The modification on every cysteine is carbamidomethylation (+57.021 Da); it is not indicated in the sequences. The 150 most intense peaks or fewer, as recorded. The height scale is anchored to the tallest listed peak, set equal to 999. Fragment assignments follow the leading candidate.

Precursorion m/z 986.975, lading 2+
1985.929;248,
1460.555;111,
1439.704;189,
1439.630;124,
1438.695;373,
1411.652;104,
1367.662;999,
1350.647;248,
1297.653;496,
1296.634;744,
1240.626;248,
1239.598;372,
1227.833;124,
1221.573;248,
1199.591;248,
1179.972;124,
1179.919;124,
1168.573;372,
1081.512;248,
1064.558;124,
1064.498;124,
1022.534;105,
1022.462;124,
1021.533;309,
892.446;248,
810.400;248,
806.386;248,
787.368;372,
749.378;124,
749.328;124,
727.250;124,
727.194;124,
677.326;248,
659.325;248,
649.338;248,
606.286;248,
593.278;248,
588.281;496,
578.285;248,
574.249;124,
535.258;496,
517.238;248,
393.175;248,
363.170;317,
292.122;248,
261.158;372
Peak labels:
261.158,y2 +NK
892.446,y8
1168.573,y10 +FE
1239.598,y11 +A
1296.634,y12 +G
1367.662,y13 +A
1438.695,y14 +A
535.258,b6
606.286,b7 +A
677.326,b8 +A
1081.512,b12
1221.573,y11-H2O
1350.647,y13-NH3
517.238,b6-H2O
588.281,b7-H2O
659.325,b8-H2O
787.368,b10-H2O
1439.704,y14 iso1
Proposed sequence: TAAGYAAAGAFEQTASMLNK [probable, 90%]
Molecular formula: C85H133N23O29S; Theoretical neutral mass: 1971.9360 Da; Intensity explained: 56%; Cleavages seen: 7 of 19; Neutral mass: 1971.935 Da; Order not fixed by the main ion series: T1-A6, F11-E12, Q13-L18, N19-K20

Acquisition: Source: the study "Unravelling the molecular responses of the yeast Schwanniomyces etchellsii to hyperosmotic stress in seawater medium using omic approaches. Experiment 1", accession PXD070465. Conditions of this sample: organism: Schwanniomyces etchellsii; strain: CECT 11406; material: yeast cells. Protein digestion was performed with trypsin. The instrument used was TripleTOF 6600+.